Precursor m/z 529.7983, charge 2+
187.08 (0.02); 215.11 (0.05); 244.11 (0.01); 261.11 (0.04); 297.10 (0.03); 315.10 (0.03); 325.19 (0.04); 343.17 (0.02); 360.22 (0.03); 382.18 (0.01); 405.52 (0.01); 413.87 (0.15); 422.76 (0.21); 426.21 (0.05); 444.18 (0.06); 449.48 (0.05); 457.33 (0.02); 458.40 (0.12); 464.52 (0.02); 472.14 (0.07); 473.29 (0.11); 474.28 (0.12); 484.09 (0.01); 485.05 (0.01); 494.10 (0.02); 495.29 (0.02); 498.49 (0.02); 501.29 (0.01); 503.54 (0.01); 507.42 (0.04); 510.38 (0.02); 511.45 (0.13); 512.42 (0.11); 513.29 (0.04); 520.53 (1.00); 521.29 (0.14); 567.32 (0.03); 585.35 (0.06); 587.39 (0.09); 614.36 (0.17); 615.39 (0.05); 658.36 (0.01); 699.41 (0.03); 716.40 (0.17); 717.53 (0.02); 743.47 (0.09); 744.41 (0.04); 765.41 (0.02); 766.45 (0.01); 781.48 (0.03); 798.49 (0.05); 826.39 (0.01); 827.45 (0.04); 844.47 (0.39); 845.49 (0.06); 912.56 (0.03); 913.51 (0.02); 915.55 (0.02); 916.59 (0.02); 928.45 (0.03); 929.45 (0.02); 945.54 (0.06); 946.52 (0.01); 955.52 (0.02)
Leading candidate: ITQELNVNK (90%)
Calculated monoisotopic mass: 1057.5768 Da
Error: +5.0 ppm
Intensity explained: 66%
Cleavages seen: 8 of 8
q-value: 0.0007
Source protein: S1 motif domain-containing protein (SAMN02745229_02969, A0A1M6AHX5)
Protein positions: 7-15
Taxon: Butyrivibrio fibrisolvens
Fragment matches:
| m/z | ion |
|---|---|
| 187.08 | a2 |
| 215.11 | b2 |
| 261.11 | y2 |
| 325.19 | b3-H2O |
| 360.22 | y3 |
| 413.87 | y7-H2O 2+ |
| 422.76 | y7 2+ |
| 457.33 | y4-NH3 |
| 472.14 | b4 |
| 473.29 | y8 2+ |
| 474.28 | y4 |
| 520.53 | precursor-H2O 2+ |
| 567.32 | b5-H2O |
| 585.35 | b5 |
| 587.39 | y5 |
| 716.40 | y6 |
| 717.53 | y6 isotope |
| 781.48 | b7-NH3 |
| 798.49 | b7 |
| 827.45 | y7-NH3 |
| 844.47 | y7 |
| 845.49 | y7 isotope |
| 912.56 | b8 |
| 928.45 | y8-NH3 |
| 929.45 | y8-NH3 isotope |
| 945.54 | y8 |
| 946.52 | y8 isotope |

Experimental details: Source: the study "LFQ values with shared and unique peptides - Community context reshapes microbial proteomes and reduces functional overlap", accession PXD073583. Recorded for this sample: medium: YCFA medium. Proteins were subjected to digestion with trypsin. Fragmentation technique: CID. Fragment m/z values are accurate only to about 0.5.